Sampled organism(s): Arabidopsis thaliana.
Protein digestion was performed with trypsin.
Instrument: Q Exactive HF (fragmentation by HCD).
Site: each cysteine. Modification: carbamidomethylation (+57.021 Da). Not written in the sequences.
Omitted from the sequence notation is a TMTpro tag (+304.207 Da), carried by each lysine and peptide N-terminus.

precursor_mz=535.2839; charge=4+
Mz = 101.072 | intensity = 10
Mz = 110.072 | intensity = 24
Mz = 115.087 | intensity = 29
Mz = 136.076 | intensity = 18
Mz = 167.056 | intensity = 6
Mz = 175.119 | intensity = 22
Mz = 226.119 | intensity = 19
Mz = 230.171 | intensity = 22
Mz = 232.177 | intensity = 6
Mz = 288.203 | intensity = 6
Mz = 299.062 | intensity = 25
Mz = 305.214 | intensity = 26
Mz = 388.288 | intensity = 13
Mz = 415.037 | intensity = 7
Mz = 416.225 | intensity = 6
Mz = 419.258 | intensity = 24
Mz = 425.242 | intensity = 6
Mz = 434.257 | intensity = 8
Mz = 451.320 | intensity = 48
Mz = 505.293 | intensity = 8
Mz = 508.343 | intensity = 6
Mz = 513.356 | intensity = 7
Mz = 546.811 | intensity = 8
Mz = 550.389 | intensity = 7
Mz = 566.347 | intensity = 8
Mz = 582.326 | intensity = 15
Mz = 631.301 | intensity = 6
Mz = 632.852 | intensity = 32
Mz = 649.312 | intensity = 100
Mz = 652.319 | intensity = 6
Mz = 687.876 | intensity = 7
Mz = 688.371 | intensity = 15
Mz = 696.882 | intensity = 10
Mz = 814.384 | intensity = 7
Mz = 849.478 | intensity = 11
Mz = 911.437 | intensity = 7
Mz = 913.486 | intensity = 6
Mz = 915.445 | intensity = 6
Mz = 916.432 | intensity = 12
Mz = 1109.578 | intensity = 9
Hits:
1) NDDPQTASRPWDK, firm
Mods: only the fixed ones | Error: +0.7 ppm | Explained intensity: 57% | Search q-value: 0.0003 | Measured neutral mass: 2137.106 Da | Stretches of unproven order: S8-R9, P10-W11
Interpreted peaks:
Mz = 101.072 | intensity = 10 | label = Imm-Q
Mz = 110.072 | intensity = 24 | label = none
Mz = 115.087 | intensity = 29 | label = none
Mz = 136.076 | intensity = 18 | label = none
Mz = 167.056 | intensity = 6 | label = none
Mz = 175.119 | intensity = 22 | label = none
Mz = 226.119 | intensity = 19 | label = internal PQ
Mz = 230.171 | intensity = 22 | label = none
Mz = 232.177 | intensity = 6 | label = none
Mz = 288.203 | intensity = 6 | label = none
Mz = 299.062 | intensity = 25 | label = none
Mz = 305.214 | intensity = 26 | label = tag ion
Mz = 388.288 | intensity = 13 | label = none
Mz = 415.037 | intensity = 7 | label = none
Mz = 416.225 | intensity = 6 | label = internal TASR
Mz = 419.258 | intensity = 24 | label = b1
Mz = 425.242 | intensity = 6 | label = y4++
Mz = 434.257 | intensity = 8 | label = none
Mz = 451.320 | intensity = 48 | label = y1
Mz = 505.293 | intensity = 8 | label = none
Mz = 508.343 | intensity = 6 | label = none
Mz = 513.356 | intensity = 7 | label = none
Mz = 546.811 | intensity = 8 | label = y6++
Mz = 550.389 | intensity = 7 | label = none
Mz = 566.347 | intensity = 8 | label = y2
Mz = 582.326 | intensity = 15 | label = y7++
Mz = 631.301 | intensity = 6 | label = b3-H2O
Mz = 632.852 | intensity = 32 | label = y8++
Mz = 649.312 | intensity = 100 | label = b3
Mz = 652.319 | intensity = 6 | label = none
Mz = 687.876 | intensity = 7 | label = y9-H2O++
Mz = 688.371 | intensity = 15 | label = y9-NH3++
Mz = 696.882 | intensity = 10 | label = y9++
Mz = 814.384 | intensity = 7 | label = none
Mz = 849.478 | intensity = 11 | label = y4
Mz = 911.437 | intensity = 7 | label = none
Mz = 913.486 | intensity = 6 | label = none
Mz = 915.445 | intensity = 6 | label = none
Mz = 916.432 | intensity = 12 | label = none
Mz = 1109.578 | intensity = 9 | label = none